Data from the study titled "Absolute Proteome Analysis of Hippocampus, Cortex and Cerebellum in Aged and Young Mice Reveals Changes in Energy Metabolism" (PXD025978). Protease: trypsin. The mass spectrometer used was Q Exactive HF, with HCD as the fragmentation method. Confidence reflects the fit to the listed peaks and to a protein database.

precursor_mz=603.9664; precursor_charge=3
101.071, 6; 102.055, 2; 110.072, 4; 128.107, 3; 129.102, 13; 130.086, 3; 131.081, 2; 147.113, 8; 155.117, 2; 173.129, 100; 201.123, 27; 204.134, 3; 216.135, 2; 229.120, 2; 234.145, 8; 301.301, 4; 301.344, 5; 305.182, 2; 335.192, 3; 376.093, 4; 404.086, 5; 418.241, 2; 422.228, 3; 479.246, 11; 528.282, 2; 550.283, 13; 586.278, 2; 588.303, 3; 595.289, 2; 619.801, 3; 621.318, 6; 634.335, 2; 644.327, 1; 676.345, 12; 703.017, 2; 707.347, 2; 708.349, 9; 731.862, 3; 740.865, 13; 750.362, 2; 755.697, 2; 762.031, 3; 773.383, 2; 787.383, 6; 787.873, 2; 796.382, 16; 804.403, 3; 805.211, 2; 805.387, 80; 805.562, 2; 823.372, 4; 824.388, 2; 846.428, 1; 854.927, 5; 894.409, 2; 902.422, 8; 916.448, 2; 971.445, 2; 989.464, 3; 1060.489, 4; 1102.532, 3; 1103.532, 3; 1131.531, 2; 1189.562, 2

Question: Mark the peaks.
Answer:
  147.113 y1 +K
  234.145 y2 +S
  335.192 y3 +T
  422.228 y4 +S
  479.246 y5 +G
  550.283 y6 +A
  621.318 y7 +A
  708.349 y8 +S
  823.372 y9 +D
  894.409 y10 +A
  619.801 y13(2+) +RST
  676.345 y14(2+) +L
  740.865 y15(2+) +E
  805.387 y16(2+) +E
  854.927 y17(2+) +V
  201.123 b2 +TV
  1102.532 b10
  1189.562 b11 +S
  595.289 b11(2+)
  129.102 y1-H2O
  130.086 y1-NH3
  216.135 y2-H2O
  731.862 y15-H2O(2+)
  796.382 y16-H2O(2+)
  586.278 b11-H2O(2+)
  173.129 a2
  229.120 VE internal
  102.055 Imm-E
  1103.532 b10+i

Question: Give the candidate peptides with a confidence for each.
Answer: TVEELRSTADSAAGSTSK [near certain]

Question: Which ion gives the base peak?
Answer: The ion at m/z 173.129 is a2, corresponding to the first 2 residues (TV), charge 1+, minus CO.